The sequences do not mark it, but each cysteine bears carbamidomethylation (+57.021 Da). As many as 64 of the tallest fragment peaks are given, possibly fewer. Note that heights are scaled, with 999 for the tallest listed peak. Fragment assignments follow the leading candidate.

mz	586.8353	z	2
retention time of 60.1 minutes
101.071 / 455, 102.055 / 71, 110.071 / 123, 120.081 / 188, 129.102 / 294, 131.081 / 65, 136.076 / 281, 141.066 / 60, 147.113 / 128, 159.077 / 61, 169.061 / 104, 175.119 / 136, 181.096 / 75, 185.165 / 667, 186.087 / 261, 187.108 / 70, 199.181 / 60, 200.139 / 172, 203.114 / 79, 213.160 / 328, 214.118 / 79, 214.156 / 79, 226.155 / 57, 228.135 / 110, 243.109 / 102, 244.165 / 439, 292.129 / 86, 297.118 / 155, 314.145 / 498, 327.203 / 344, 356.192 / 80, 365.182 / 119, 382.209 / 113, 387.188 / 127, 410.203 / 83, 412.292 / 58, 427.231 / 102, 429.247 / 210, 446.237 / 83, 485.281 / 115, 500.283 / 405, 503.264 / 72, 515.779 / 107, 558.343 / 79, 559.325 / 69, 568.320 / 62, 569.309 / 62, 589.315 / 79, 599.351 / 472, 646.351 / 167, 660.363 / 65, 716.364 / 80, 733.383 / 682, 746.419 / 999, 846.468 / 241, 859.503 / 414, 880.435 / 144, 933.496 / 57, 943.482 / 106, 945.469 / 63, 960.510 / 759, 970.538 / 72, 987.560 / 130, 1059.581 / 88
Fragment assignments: immonium Q at 101.071 | y1-18 at 129.102 | y1 at 147.113 | a2 at 185.165 | b2 at 213.160 | b3 at 327.203 | y4 at 446.237 | y5 at 559.325 | y6 at 646.351 | y7-17 at 716.364 | y7 at 733.383 | y8 at 846.468 | y9-17 at 943.482 | y9 at 960.510 | y10 at 1059.581
Top candidate: IVNISSINGQK
Confidence: very strong, 99%
Formula: C50H89N15O17
Calculated mass: 1171.6561 Da
Precursor error: -0.0 ppm
Intensity explained: 37%
Backbone bonds with an ion: 8 of 10
Further peaks fit a co-eluting peptide: ANQLFVAGQPK [z=2] - b2 at 186.087 | y2 at 244.165 | b3 at 314.145 | b4 at 427.231 | y4 at 429.247 | y5 at 500.283 | y6 at 599.351 | y7 at 746.419 | y8 at 859.503 | y9 at 987.560

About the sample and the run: The digest was prepared with trypsin. The peptide ions were fragmented by HCD; the mass spectrometer was Orbitrap Exploris 480.